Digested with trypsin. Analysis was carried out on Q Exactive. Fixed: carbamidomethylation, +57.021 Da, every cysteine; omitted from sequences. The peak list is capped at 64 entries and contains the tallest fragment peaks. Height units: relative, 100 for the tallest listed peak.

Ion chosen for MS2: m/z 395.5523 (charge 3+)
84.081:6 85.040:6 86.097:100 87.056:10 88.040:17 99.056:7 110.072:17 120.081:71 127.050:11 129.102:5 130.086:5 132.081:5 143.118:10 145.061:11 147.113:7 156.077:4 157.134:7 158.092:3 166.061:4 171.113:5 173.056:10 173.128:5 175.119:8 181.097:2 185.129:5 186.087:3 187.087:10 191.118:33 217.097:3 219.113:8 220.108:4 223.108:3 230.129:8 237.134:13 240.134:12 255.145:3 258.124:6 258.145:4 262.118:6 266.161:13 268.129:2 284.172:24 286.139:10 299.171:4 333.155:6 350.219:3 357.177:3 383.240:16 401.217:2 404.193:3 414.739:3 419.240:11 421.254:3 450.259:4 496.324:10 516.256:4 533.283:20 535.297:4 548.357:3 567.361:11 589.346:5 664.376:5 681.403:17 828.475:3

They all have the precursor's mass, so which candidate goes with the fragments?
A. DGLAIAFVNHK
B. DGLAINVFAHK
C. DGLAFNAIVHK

It is C, DGLAFNAIVHK. The number of matched b and y ions is 8 for A, 8 for B and 12 for C.

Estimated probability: 0.99
Peak assignments: {"imm. K-NH3": 84.081, "imm. L/I": 86.097, "imm. N": 87.056, "a_1+": 88.040, "imm. H": 110.072, "imm. F": 120.081, "y_1-H2O+": 129.102, "y_1-NH3+": 130.086, "internal GL-CO": 143.118, "a_2+": 145.061, "y_1+": 147.113, "internal LA-CO": 157.134, "internal NA-CO": 158.092, "internal GL": 171.113, "b_2+": 173.056, "internal LA": 185.129, "internal NA": 186.087, "internal AF-CO": 191.118, "internal AF": 219.113, "internal VH": 237.134, "a_3+": 258.145, "internal FN": 262.118, "y_2-H2O+": 266.161, "b_3-H2O+": 268.129, "y_2+": 284.172, "b_3+": 286.139, "internal NAI": 299.171, "internal AFN": 333.155, "internal IVH": 350.219, "b_4+": 357.177, "y_3+": 383.240, "internal AFNA": 404.193, "y_7++": 414.739, "internal AIVH": 421.254, "y_8++": 450.259, "y_4+": 496.324, "y_5+": 567.361, "y_6-NH3+": 664.376, "y_6+": 681.403, "y_7+": 828.475}